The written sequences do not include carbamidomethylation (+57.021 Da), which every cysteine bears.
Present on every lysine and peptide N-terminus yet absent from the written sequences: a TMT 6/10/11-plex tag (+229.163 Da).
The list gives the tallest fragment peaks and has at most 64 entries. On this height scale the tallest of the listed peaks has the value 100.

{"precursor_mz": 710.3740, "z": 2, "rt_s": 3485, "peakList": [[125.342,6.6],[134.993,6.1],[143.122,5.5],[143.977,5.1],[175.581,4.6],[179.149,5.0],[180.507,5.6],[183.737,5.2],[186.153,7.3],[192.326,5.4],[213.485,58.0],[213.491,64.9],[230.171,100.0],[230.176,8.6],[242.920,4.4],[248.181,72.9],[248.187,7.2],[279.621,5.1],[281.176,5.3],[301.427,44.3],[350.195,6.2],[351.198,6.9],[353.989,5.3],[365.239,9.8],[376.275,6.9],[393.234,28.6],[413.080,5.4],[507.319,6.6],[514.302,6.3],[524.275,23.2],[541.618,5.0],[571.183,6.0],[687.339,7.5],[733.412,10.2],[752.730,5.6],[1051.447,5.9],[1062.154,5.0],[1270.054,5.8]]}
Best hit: YMYPEMK
Posterior probability: 98%
Modified residues: only the fixed ones
Chemical formula: C60[13C]8H104N10[15N]2O16S2
Error: -0.7 ppm
Intensity explained: 33%
Organism: Mus musculus
Stretches of unproven order: P4-E5
Interpreted peaks:
| m/z | ion |
|---|---|
| 230.17 | cleaved tag |
| 365.24 | a1 |
| 376.28 | y1 |
| 393.23 | b1 |
| 507.32 | y2 |
| 524.28 | b2 |
| 687.34 | b3 |
| 733.41 | y4 |

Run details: Source organism: Mus musculus. Sample details: run type: fraction series; material: hippocampus; time: 12 months of age; extract: RIPA-insoluble fraction (8 M urea, 2% SDS); tmt mix: wild type and N40K transgenic; fraction: 15. The digestion used trypsin. Instrument: Q Exactive HF, HCD.